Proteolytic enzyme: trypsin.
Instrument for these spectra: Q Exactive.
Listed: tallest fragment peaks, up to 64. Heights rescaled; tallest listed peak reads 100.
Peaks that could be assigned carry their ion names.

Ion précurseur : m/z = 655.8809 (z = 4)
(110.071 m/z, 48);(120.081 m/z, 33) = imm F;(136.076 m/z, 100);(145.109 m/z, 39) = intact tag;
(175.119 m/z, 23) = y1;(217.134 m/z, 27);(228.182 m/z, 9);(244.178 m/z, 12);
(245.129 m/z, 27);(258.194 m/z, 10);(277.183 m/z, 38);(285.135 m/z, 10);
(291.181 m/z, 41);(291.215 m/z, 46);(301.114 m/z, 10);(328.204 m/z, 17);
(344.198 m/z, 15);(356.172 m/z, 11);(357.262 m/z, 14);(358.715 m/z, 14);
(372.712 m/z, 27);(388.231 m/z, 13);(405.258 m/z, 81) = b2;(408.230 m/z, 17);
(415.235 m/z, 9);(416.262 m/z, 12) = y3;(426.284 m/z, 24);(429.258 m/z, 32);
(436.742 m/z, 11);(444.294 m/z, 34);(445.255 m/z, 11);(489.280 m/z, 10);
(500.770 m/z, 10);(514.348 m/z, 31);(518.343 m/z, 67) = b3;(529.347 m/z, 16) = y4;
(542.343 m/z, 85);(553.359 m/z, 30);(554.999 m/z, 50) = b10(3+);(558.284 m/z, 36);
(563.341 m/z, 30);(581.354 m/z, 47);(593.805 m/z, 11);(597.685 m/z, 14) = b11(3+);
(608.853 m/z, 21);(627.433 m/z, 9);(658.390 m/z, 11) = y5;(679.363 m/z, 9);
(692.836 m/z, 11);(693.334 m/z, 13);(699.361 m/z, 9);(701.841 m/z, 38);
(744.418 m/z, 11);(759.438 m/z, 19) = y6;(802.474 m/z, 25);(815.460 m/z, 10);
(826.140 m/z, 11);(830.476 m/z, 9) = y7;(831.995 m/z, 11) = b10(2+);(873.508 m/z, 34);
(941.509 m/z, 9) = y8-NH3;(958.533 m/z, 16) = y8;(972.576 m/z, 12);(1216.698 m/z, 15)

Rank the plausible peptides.
[+144.1021]-FLLINK[+144.1021]K[+144.1021]EEDQATEILQR
Match probability: 99%

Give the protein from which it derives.
Solute carrier family 2, facilitated glucose transporter member 3 (Slc2a3, P32037), residues 211 to 228.

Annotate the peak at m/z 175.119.
The identity of the m/z 175.119 peak is y1: the last residue (R), charge 1+.

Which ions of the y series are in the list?
y1, y3, y4, y5, y6, y7 and y8.